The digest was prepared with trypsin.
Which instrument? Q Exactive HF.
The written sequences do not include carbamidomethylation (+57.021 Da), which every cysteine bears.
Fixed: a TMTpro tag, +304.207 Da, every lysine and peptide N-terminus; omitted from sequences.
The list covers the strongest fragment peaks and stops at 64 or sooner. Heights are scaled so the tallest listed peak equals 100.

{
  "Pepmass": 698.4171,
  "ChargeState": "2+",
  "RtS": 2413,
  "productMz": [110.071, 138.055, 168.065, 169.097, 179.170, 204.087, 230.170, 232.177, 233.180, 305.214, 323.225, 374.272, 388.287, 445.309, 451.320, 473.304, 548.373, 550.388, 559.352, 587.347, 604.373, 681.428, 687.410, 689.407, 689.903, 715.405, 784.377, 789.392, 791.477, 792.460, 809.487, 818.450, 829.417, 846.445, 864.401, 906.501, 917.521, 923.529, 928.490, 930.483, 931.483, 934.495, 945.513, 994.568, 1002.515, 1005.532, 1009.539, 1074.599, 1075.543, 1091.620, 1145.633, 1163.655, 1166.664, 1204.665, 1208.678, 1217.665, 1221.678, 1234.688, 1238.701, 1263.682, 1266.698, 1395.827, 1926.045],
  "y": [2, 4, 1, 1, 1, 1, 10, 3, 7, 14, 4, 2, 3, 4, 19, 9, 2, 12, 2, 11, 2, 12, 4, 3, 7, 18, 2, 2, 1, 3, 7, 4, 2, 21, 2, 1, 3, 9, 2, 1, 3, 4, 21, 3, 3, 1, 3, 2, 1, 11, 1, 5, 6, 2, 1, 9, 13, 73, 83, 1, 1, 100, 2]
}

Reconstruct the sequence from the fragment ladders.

Given a precursor m/z of 698.4171 and a charge of 2+, the neutral mass equals 1394.820 Da.

Stepping through the y ions from the C-terminus, beginning from water plus a proton (19.018):
y1 451.320: +432.302 = K(+304.21)
y2 550.388: +99.068 = V
y3 681.428: +131.040 = M
y4 809.487: +128.059 = Q
y5 923.529: +114.042 = N
y6 994.568: +71.039 = A
Between the last y ion and the whole peptide (MH+): 401.26 = P with the terminal +304.21

b series | from N-terminus | start H+ (1.007):
b2 473.304: +472.297 = perhaps A + P, after taking off the terminal +304.21 (order unknown)
b3 587.347: +114.043 = N
b4 715.405: +128.058 = Q
b5 846.445: +131.040 = M
b6 945.513: +99.068 = V
From the final b ion to the whole peptide (MH+ minus water): 432.30 = K(+304.21)

Record: peptide PANQMVK, matched; mass 1394.820 Da, calculated.

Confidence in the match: 0.99
Assignments: 1395.827 [prec] | 846.445 [b5] | 945.513 [b6] | 451.320 [y1] | 715.405 [b4] | 305.214 [tag ion] | 550.388 [y2] | 681.428 [y3] | 587.347 [b3] | 473.304 [b2] | 923.529 [y5] | 689.903 [prec-NH3++] | 809.487 [y4] | 687.410 [a4] | 818.450 [a5] | 445.309 [a2] | 994.568 [y6] | 792.460 [y4-NH3] | 689.407 [prec-H2O++] | 917.521 [a6] | 829.417 [b5-NH3] | 559.352 [a3] | 928.490 [b6-NH3] | 374.272 [a1] | 906.501 [y5-NH3] | 791.477 [y4-H2O]